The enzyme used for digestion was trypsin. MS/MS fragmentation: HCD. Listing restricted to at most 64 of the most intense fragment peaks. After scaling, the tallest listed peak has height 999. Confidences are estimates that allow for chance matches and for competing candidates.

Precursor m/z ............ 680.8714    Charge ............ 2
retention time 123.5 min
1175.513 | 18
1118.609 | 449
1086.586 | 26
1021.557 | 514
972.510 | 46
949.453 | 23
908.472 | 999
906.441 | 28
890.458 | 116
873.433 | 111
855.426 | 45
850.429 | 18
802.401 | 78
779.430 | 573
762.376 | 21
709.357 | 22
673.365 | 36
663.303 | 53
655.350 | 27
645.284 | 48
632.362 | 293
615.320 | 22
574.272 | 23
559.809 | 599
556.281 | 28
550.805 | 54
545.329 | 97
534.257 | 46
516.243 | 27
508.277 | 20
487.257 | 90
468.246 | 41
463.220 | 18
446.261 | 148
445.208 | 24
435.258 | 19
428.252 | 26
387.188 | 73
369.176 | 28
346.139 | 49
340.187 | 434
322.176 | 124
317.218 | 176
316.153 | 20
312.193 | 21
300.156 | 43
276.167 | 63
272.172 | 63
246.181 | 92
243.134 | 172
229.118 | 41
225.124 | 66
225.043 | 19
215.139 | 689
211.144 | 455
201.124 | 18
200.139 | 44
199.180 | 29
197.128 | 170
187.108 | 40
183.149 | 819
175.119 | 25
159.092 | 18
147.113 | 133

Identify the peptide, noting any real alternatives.
ELPLEFSVEAVK
Chance of being right: 0.99

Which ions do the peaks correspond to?
y1 +K = 147.113 | y2 +V = 246.181 | y3 +A = 317.218 | y4 +E = 446.261 | y5 +V = 545.329 | y6 +S = 632.362 | y7 +F = 779.430 | y8 +E = 908.472 | y9 +L = 1021.557 | y10 +P = 1118.609 | y10++ = 559.809 | b2 +EL = 243.134 | b3 +P = 340.187 | y4-H2O = 428.252 | y8-H2O = 890.458 | y10-H2O++ = 550.805 | b2-H2O = 225.124 | b3-H2O = 322.176 | b4-H2O = 435.258 | a2 = 215.139 | a3 = 312.193 | internal-LP-CO = 183.149 | internal-SV = 187.108 | internal-VE-CO = 201.124 | internal-LP = 211.144 | internal-VE = 229.118 | internal-VEA = 300.156 | internal-SVEA = 387.188 | internal-EFSV = 463.220 | internal-PLEF = 487.257

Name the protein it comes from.
Fe-S cluster assembly protein SufB (B9G79_17385, A0A1Z3NCK5, Bdellovibrio bacteriovorus), residues 463 to 474.

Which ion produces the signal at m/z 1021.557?
The ion y9 accounts for m/z 1021.557: the last 9 residues (LEFSVEAVK), charge 1+.

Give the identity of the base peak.
m/z 908.472 represents y8, namely the last 8 residues (EFSVEAVK), charge 1+.